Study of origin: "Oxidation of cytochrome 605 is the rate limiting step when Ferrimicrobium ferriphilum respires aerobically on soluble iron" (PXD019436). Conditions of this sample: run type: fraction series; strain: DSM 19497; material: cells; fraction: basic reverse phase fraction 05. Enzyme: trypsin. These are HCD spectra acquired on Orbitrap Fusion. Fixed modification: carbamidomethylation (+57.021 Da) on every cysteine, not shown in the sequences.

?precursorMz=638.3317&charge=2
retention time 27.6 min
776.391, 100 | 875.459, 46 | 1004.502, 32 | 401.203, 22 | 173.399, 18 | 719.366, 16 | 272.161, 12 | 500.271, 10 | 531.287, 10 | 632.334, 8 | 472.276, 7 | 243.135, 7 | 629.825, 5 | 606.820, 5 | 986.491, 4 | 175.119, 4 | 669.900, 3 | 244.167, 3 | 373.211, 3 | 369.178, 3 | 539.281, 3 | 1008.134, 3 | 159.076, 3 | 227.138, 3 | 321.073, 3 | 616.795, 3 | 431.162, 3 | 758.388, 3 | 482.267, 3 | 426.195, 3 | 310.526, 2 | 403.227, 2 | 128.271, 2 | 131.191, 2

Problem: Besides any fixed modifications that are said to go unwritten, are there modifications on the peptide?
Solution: Modified: yes (deamidation on Q4).

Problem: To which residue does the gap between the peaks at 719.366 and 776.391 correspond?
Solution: The distance between the peaks is 57.025, which fits the residue mass of glycine (G), 57.021.

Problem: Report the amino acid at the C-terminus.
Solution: Arginine (R).

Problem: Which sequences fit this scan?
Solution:
* TGLQ(deam)VGSTGALDR, probability 99%

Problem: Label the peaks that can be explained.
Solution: 175.119 y1, 403.227 y3, 531.287 y5, 632.334 y6, 719.366 y7, 776.391 y8, 875.459 y9, 1004.502 y10, 159.076 b2, 272.161 b3, 401.203 b4, 500.271 b5, 986.491 y10-H2O, 482.267 b5-H2O, 539.281 b6-H2O, 244.167 a3, 373.211 a4, 472.276 a5, 629.825 precursor-NH3++, 243.135 int LQ(deam)

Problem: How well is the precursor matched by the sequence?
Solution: The mass error is +1.7 ppm, as the calculated m/z is 638.3306.

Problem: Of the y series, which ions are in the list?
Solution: y1, y3, y5, y6, y7, y8, y9 and y10.